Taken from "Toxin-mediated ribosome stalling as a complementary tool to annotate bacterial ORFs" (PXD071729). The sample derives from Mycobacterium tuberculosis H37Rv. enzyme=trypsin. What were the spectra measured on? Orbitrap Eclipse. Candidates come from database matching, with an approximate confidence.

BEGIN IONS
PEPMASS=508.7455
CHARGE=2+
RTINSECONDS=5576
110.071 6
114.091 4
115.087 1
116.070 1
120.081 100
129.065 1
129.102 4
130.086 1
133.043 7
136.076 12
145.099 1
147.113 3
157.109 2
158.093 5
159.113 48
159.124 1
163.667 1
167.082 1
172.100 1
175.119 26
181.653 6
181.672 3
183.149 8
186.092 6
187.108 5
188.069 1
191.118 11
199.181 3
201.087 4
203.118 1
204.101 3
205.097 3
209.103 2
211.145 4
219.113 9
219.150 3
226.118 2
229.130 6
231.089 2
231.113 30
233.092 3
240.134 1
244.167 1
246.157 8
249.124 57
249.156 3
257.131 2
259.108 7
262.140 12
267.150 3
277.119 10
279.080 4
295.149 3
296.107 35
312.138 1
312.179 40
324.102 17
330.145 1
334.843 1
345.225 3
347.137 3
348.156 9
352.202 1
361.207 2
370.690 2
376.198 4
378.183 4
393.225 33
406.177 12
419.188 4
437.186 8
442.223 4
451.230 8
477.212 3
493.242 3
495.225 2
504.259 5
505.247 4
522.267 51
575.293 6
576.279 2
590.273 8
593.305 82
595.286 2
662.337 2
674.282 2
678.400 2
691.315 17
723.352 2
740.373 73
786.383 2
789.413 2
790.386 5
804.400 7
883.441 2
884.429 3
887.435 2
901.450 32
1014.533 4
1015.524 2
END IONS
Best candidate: EFFAEFAR (99%)
Modified residues: none | Theoretical neutral mass: 1015.4763 Da | Precursor mass error: +0.1 ppm | Backbone bonds with an ion: 7 of 7 | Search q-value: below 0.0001 | Observed mass: 1015.476 Da | Residues whose order the peaks leave open: none
Matched peaks: imm. F 120.08, y1-H2O 157.11, y1-NH3 158.09, y1 175.12, internal FA-CO 191.12, internal AE 201.09, internal FA 219.11, y2-NH3 229.13, y2 246.16, a2 249.12, b2-H2O 259.11, b2 277.12, internal FAE-H2O 330.15, internal FAE 348.16, y6++ 370.69, y3-NH3 376.20, y3 393.23, b3-H2O 406.18, b4-H2O 477.21, b4 495.23, y4-H2O 504.26, y4 522.27, y5-H2O 575.29, y5-NH3 576.28, y5 593.31, y6-NH3 723.35, y6 740.37, y7 887.44
Further peaks fit a co-eluting peptide: SVC(+57.02)YLPLTYDHR (3+, m/z 508.58): b2 187.11, y2 312.18, b3 347.14, y4 590.27, y5 691.32, y6 804.40, y7 901.45, y8 1014.53